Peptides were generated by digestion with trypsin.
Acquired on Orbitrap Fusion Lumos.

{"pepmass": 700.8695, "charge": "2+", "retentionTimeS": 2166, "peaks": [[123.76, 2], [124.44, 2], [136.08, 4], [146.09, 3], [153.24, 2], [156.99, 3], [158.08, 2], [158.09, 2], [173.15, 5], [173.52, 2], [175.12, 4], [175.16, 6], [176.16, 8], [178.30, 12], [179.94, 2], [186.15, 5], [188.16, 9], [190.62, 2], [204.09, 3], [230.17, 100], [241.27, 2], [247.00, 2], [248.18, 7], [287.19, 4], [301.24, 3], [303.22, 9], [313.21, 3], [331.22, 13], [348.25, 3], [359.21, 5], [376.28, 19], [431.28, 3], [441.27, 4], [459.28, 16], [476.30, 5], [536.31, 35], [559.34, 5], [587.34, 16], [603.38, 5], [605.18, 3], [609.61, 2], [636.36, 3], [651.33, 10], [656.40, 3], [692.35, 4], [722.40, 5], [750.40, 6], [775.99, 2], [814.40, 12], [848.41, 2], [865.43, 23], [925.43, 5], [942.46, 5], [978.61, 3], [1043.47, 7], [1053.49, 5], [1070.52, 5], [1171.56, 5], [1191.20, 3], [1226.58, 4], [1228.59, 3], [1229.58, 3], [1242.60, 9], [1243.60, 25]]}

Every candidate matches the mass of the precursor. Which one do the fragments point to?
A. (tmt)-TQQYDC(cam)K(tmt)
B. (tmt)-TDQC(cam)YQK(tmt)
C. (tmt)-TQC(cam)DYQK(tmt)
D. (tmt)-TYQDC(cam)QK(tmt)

Answer: A
Ion types: b and y; matched: 11 for A, 3 for B, 5 for C and 3 for D.

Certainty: secure
Identified fragments: 136.08 -> immonium Y, 230.17 -> intact tag, 303.22 -> a1+, 331.22 -> b1+, 376.28 -> y1+, 431.28 -> a2+, 441.27 -> b2-H2O+, 459.28 -> b2+, 536.31 -> y2+, 559.34 -> a3+, 587.34 -> b3+, 651.33 -> y3+, 692.35 -> precursor-NH3++, 722.40 -> a4+, 750.40 -> b4+, 814.40 -> y4+, 848.41 -> b5-NH3+, 865.43 -> b5+, 925.43 -> y5-NH3+, 942.46 -> y5+, 1053.49 -> y6-NH3+, 1070.52 -> y6+